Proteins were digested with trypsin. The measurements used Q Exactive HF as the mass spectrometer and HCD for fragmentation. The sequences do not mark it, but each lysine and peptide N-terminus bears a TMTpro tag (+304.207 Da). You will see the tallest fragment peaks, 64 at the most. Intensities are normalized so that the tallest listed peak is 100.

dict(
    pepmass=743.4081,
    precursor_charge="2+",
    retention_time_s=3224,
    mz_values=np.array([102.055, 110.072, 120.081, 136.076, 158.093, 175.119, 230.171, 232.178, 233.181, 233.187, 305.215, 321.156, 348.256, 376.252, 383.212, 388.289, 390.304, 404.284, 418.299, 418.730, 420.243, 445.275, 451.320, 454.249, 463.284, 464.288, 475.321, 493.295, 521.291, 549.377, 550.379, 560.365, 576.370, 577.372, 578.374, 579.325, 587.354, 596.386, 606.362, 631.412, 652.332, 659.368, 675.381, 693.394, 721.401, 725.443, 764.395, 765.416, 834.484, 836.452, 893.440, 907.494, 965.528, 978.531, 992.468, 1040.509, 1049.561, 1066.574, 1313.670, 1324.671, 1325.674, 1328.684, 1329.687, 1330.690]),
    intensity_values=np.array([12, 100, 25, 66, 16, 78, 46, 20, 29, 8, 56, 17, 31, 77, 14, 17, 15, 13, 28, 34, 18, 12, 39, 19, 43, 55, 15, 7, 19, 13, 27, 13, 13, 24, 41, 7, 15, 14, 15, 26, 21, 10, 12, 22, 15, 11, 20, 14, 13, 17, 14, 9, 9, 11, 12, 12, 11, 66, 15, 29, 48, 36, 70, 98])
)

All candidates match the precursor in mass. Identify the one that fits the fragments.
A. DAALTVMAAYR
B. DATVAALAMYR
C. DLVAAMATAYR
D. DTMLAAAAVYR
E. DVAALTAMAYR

Choice D (DTMLAAAAVYR).

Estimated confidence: 0.99
Fragment annotation: 136.076 (imm. Y); 158.093 (y1-NH3); 175.119 (y1); 305.215 (tag ion); 321.156 (y2-NH3); 420.243 (b1); 493.295 (a2); 521.291 (b2); 579.325 (y5); 652.332 (b3); 721.401 (y7); 765.416 (b4); 834.484 (y8); 836.452 (b5); 907.494 (b6); 965.528 (y9); 978.531 (b7); 1049.561 (b8); 1066.574 (y10)